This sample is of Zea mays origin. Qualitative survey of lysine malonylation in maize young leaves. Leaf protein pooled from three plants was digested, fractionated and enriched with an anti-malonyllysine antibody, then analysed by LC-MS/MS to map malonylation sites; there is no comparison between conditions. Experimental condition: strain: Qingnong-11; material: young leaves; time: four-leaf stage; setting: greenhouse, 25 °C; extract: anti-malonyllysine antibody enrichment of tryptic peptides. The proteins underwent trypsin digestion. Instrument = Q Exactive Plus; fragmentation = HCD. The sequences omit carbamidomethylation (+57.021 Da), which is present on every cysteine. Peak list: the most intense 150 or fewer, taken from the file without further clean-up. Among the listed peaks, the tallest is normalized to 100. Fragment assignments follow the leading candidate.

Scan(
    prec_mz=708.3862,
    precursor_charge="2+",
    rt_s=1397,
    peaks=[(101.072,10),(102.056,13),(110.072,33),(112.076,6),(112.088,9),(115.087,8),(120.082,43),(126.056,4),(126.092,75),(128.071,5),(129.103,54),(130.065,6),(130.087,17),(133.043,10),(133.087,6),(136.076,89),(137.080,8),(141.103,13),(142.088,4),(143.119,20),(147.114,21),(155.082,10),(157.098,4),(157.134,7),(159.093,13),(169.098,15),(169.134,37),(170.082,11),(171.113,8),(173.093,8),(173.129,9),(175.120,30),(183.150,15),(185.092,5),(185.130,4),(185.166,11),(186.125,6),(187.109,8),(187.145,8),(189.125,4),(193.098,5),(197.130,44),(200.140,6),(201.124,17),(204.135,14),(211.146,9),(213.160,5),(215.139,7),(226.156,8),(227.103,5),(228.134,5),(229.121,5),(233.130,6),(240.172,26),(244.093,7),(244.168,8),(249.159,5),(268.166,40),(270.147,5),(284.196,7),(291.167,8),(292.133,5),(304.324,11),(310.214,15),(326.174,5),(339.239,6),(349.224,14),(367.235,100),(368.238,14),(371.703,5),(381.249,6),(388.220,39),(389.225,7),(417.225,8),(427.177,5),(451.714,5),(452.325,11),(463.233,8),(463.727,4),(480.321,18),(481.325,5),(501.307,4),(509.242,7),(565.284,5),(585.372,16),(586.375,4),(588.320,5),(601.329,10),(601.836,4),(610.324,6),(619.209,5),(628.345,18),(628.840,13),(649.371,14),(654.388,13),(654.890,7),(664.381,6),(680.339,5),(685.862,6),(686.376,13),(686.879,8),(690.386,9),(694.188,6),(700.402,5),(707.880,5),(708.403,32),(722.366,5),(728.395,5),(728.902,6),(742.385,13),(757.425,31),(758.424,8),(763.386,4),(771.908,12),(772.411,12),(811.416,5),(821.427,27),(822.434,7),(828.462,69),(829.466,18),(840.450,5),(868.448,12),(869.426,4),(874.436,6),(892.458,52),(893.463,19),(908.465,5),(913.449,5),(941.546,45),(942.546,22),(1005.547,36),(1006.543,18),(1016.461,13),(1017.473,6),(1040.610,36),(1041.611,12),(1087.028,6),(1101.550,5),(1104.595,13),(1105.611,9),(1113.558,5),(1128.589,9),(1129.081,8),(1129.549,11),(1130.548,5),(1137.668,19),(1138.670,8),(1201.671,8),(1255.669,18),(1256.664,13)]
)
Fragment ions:
mz,ion
175.120,y1
649.371,y5
821.427,y7
892.458,y8
1005.547,y9
1104.595,y10
1201.671,y11
601.329,y11²⁺
868.448,b8
417.225,y3-H2O
585.372,y5-CH4SO
700.402,y6-CH4SO
757.425,y7-CH4SO
828.462,y8-CH4SO
874.436,y8-H2O
941.546,y9-CH4SO
1040.610,y10-CH4SO
1137.668,y11-CH4SO
187.109,a1
840.450,a8
112.088,immonium R-NH3
586.375,y5-CH4SO iso1
601.836,y11²⁺ iso1
758.424,y7-CH4SO iso1
822.434,y7 iso1
829.466,y8-CH4SO iso1
893.463,y8 iso1
942.546,y9-CH4SO iso1
1006.543,y9 iso1
1041.611,y10-CH4SO iso1
1105.611,y10 iso1
1138.670,y11-CH4SO iso1
Peptide call: K(+86.00)PVIAGDTLIM(+15.99)R (0.90)
Modified residues: malonylation on K1 and oxidation on M11
Formula: C61H106N16O20S
Explained intensity: 28%
Measured neutral mass: 1414.758 Da
Residues the ladder does not order: G6-D7, L9-M11